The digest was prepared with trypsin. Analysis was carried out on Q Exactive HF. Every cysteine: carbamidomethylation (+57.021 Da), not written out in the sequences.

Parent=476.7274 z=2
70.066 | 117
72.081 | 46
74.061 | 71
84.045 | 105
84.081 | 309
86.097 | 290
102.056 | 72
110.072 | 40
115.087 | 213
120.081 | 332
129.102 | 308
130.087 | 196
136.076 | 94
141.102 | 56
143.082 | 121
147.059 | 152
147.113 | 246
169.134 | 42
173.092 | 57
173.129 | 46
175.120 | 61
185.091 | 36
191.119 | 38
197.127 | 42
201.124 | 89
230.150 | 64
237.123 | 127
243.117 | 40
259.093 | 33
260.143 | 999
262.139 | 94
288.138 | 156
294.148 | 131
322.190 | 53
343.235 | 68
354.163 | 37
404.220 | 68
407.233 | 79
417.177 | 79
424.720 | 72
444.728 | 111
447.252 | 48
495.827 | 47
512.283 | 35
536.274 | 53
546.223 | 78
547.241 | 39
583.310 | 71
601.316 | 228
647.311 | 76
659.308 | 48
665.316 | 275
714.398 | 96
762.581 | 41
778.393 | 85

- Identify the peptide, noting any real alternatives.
  - (+43.01)-MLEEIM(+15.99)K - high, 85%
- another sequence or form - very low, 15%

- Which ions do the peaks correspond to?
  84.05 [immonium E-H2O] | 84.08 [immonium K-NH3] | 86.10 [immonium L/I] | 102.06 [immonium E] | 129.10 [y1-H2O+] | 130.09 [y1-NH3+] | 147.06 [a1+] | 147.11 [y1+] | 230.15 [y2-CH4SO+] | 259.09 [internal-EE] | 260.14 [a2+] | 288.14 [b2+] | 294.15 [y2+] | 343.24 [y3-CH4SO+] | 407.23 [y3+] | 417.18 [b3+] | 444.73 [p-CH4SO++] | 536.27 [y4+] | 546.22 [b4+] | 601.32 [y5-CH4SO+] | 647.31 [y5-H2O+] | 659.31 [b5+] | 665.32 [y5+] | 714.40 [y6-CH4SO+] | 778.39 [y6+]